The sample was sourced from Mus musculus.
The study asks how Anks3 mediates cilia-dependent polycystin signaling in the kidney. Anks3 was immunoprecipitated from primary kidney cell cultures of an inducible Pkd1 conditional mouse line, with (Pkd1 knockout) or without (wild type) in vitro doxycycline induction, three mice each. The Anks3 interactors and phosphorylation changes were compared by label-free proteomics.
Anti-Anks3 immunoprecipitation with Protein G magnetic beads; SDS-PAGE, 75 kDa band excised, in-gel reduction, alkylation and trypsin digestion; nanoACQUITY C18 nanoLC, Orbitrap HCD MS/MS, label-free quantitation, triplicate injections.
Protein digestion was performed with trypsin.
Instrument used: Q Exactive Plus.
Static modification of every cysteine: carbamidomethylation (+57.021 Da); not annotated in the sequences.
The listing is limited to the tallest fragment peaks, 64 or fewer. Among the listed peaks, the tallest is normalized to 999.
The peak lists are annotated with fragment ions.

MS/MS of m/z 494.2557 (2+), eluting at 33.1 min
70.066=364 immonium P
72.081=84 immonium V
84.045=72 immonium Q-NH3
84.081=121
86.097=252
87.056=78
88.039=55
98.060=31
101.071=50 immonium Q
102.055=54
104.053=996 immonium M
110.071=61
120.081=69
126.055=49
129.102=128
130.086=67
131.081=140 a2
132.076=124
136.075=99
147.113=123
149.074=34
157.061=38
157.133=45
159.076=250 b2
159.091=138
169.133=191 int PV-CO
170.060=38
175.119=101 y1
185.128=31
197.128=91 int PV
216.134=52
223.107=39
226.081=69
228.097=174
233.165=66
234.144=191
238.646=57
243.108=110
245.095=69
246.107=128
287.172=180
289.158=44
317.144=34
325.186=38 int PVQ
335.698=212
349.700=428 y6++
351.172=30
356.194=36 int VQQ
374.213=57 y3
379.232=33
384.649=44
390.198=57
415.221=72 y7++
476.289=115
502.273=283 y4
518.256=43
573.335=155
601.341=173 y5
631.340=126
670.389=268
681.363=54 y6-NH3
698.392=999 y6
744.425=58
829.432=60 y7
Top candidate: SAMPVQQAR (very high)
Formula: C40H70N14O13S
Intensity explained: 53%
Backbone bonds with an ion: 6 of 8
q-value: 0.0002
Measured neutral mass: 986.497 Da
Stretches of unproven order: S1-A2, Q7-A8